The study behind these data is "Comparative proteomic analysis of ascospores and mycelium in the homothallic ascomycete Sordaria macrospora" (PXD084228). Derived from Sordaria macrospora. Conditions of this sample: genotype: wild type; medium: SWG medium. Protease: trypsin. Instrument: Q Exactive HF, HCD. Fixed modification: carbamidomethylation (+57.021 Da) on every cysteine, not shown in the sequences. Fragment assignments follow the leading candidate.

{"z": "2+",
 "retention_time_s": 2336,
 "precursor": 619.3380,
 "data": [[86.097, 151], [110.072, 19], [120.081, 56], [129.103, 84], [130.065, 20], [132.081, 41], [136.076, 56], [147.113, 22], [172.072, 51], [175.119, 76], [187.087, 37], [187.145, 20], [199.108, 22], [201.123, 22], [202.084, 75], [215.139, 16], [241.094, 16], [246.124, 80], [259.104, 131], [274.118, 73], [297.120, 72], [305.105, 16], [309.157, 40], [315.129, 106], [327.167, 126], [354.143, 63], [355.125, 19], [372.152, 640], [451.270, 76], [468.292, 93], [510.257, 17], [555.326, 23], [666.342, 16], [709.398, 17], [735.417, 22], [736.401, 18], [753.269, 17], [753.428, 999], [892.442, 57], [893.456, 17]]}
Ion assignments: y(1) +R 175.119, y(4) +PPV 468.292, y(5) +S 555.326, y(7) +PT 753.428, b(3) +[Acetyl]-ASN 315.129, b(4) +G 372.152, y(4)-17 451.270, y(7)-18 735.417, y(7)-17 736.401, b(3)-18 297.120, b(4)-18 354.143, b(4)-17 355.125, int(NG) 172.072, int(PT) 199.108, int(SN) 202.084, int(SNG-18) 241.094, int(SNG) 259.104, immonium L/I 86.097
Ranked matches:
1. [Acetyl]-ASNGIPTSPPVR (90%)
Monoisotopic mass: 1236.6463 Da
Intensity explained: 75%
Cleavages seen: 6 of 11
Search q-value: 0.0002
Protein's organism: Sordaria macrospora
Order taken from the database: A1-N3, P6-T7, P9-V11